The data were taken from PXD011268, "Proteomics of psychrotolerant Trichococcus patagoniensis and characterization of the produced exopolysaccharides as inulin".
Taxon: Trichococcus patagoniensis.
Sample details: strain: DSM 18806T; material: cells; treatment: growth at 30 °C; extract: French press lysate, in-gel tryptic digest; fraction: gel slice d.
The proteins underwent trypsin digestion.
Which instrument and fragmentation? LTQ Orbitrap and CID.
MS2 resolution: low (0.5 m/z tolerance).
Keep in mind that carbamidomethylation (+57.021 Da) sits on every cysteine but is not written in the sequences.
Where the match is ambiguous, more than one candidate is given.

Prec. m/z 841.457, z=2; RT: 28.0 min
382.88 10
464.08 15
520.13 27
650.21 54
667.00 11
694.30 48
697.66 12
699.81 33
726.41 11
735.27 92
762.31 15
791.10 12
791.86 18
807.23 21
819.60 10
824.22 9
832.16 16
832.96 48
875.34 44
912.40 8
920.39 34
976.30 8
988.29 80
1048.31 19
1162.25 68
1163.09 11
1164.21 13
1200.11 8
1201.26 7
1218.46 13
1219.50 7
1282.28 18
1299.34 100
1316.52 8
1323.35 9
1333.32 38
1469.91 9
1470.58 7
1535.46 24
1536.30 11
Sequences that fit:
1. VLAVHNQLITEDMAK (prob. 0.99)
Mods: none
Chemical formula: C73H124N20O23S
Calculated monoisotopic mass: 1680.8869 Da
Backbone bonds with an ion: 12 of 14
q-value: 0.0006
Protein: DNA-directed RNA polymerase subunit beta' (rpoC, A0A2T5IJC0)
Protein positions: 860-874
Organism: Trichococcus patagoniensis
Neutral mass: 1680.899 Da
Explained peaks: y11+ at 1299.34 | y13++ at 735.27 | b9+ at 988.29 | y10+ at 1162.25 | y11++ at 650.21 | y6+ at 694.30 | b8+ at 875.34 | b12+ at 1333.32 | y8+ at 920.39 | y12++ at 699.81 | b5+ at 520.13 | b14+ at 1535.46 | y7+ at 807.23 | y9+ at 1048.31 | y11-NH3+ at 1282.28 | y14++ at 791.86 | precursor-H2O++ at 832.16 | b7+ at 762.31 | y4+ at 464.08 | b11+ at 1218.46 | b14+ isotope at 1536.30 | y10+ isotope at 1163.09 | y13-H2O++ at 726.41 | b4+ at 382.88 | b12-NH3+ at 1316.52 | b11+ isotope at 1219.50